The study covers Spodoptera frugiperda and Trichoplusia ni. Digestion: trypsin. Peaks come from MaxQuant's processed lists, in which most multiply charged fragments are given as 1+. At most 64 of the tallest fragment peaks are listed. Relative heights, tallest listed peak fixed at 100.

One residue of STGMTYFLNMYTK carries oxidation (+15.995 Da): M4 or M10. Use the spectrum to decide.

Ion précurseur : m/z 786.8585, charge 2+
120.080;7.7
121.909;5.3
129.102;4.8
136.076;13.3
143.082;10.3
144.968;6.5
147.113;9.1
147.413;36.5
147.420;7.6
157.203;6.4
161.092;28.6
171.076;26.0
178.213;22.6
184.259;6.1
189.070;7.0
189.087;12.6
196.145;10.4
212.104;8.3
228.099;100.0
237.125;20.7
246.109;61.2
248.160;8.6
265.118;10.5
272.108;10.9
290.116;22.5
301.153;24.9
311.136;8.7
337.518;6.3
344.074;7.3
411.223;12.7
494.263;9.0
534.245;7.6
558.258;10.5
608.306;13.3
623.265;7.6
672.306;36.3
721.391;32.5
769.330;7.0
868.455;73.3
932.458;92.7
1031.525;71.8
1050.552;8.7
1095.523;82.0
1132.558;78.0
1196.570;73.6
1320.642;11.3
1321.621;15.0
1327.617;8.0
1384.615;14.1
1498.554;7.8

M10 is the modified position, so the peptide reads STGMTYFLNM[Oxidation]YTK. The modification must be on M10, not on M4, to fit y7 at 932.458, y8 at 1095.523 and y9 at 1196.570.

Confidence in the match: near certain, 99%
Peak identities:
120.080,imm F
129.102,y1-H2O
136.076,imm Y
147.113,y1
161.092,a2
171.076,b2-H2O
189.070,internal GM
189.087,b2
228.099,b3-H2O
237.125,internal TY-CO
246.109,b3
248.160,y2
265.118,internal TY
272.108,internal TGM-H2O
290.116,internal TGM
411.223,y3
494.263,y4-CH4SO
558.258,y4
608.306,y5-CH4SO
672.306,y5
721.391,y6-CH4SO
868.455,y7-CH4SO
932.458,y7
1031.525,y8-CH4SO
1095.523,y8
1196.570,y9
1327.617,y10
1384.615,y11